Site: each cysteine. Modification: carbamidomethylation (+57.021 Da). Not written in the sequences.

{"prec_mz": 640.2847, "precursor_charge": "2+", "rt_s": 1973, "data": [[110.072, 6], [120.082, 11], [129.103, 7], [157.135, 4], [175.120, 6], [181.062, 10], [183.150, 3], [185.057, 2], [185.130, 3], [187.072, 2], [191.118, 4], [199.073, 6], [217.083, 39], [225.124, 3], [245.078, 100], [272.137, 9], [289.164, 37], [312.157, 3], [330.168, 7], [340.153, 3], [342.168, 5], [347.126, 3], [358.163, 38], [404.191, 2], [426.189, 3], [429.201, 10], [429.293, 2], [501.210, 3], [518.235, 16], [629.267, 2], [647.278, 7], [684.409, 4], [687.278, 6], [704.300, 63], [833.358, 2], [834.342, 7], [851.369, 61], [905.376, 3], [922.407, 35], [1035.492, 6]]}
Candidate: DELAFGENDNR, probability 0.99
PTMs: none
Elemental formula: C52H78N16O22
Calculated monoisotopic mass: 1278.5477 Da
Protein match: Zinc finger and BTB domain-containing protein 39 (ZBTB39, O15060)
Taxon: Homo sapiens
Measured neutral mass: 1278.555 Da
Order not shown by the fragments: D1-E2
Marked peaks: 175.120 = y1, 289.164 = y2, 404.191 = y3, 518.235 = y4, 647.278 = y5, 704.300 = y6, 851.369 = y7, 426.189 = y7++, 922.407 = y8, 1035.492 = y9, 245.078 = b2, 358.163 = b3, 429.201 = b4, 272.137 = y2-NH3, 501.210 = y4-NH3, 629.267 = y5-H2O, 687.278 = y6-NH3, 833.358 = y7-H2O, 834.342 = y7-NH3, 905.376 = y8-NH3, 340.153 = b3-H2O, 217.083 = a2, 330.168 = a3, 157.135 = LA-CO internal, 185.130 = LA internal, 187.072 = GE internal, 120.082 = imm(F)

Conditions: In terms of species, the sample is from Homo sapiens. The fragments were produced by HCD.